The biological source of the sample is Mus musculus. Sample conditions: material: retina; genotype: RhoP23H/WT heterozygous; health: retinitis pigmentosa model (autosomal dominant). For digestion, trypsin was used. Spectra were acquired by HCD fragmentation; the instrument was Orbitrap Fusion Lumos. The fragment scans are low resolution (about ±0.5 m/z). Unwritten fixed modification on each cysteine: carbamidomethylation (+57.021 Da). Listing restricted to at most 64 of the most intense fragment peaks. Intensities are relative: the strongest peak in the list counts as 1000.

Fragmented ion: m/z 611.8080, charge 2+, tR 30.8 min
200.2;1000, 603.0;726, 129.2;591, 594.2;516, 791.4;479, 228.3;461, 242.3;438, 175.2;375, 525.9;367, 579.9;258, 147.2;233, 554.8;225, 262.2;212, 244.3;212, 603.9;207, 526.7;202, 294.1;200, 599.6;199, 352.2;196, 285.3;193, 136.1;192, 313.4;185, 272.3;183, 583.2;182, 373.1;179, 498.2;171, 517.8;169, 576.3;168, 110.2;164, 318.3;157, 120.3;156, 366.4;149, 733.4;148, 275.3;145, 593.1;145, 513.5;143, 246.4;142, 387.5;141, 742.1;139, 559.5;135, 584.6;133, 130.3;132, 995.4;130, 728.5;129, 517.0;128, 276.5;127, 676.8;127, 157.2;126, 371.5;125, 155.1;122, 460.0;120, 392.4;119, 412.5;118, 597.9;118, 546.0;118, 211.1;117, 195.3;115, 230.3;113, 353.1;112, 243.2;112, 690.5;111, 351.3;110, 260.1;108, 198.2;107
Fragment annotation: 147.2 = y1 +K; 275.3 = y2 +K; 791.4 = y8; 995.4 = y10 +GF; 554.8 = y11^2 +L; 228.3 = b2 +NL; 285.3 = b3 +G; 690.5 = b8; 129.2 = y1-H2O; 211.1 = b2-NH3; 200.2 = a2; 603.0 = precursor-H2O^2; 120.3 = immonium F
Best candidate: NLGFGGGSEEKK
Certainty: near certain, 99%
PTMs: none | Formula: C52H83N15O19 | Theoretical neutral mass: 1221.5990 Da | Precursor error: +2.0 ppm | Intensity explained: 34% | Bonds covered: 7 of 11 | Species: Mus musculus | Stretches of unproven order: G5-S8